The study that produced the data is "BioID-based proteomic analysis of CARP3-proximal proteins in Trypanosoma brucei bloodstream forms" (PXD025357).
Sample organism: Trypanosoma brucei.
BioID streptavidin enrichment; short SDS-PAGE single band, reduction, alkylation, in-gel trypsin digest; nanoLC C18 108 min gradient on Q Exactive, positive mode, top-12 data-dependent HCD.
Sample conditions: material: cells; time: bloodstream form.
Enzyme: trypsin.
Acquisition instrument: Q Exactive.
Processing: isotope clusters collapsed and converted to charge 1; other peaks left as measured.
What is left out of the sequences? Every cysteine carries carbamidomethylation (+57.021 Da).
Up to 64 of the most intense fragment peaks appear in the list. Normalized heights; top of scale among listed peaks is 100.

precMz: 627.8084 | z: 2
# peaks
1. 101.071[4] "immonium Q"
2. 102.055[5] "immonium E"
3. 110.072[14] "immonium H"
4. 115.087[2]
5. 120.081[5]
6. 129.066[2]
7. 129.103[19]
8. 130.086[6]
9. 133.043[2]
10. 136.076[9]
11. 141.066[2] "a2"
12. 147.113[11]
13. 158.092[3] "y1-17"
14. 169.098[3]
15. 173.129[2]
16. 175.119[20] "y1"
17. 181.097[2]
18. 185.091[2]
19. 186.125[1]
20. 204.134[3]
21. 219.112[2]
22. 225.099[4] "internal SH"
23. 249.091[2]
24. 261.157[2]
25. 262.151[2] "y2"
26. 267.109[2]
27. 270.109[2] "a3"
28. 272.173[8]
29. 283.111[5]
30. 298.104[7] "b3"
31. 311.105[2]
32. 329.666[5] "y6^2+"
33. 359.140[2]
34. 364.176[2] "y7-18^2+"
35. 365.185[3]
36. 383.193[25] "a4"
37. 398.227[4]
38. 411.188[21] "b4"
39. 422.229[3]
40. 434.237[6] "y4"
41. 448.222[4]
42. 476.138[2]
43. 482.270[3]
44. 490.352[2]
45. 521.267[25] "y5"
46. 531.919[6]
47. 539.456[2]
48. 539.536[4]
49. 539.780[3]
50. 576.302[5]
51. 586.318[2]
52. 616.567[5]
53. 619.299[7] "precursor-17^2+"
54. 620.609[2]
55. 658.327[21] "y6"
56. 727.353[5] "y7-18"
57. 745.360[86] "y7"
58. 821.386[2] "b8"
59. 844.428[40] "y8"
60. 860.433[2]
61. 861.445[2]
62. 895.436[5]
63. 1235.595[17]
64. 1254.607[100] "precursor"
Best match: [Gln->pyro-Glu]-QGEIVSHSATSR
Match confidence: 99%
Formula: C51H83N17O20
Calculated monoisotopic mass: 1253.6000 Da
Error: +1.8 ppm
Bonds covered: 8 of 11
Source protein: Uncharacterized protein (Tb05.3C6.690, Q582B7)
Location: 453-464
Taxon: Trypanosoma brucei
Measured neutral mass: 1253.602 Da
Order taken from the database: Q1-E3, A9-T10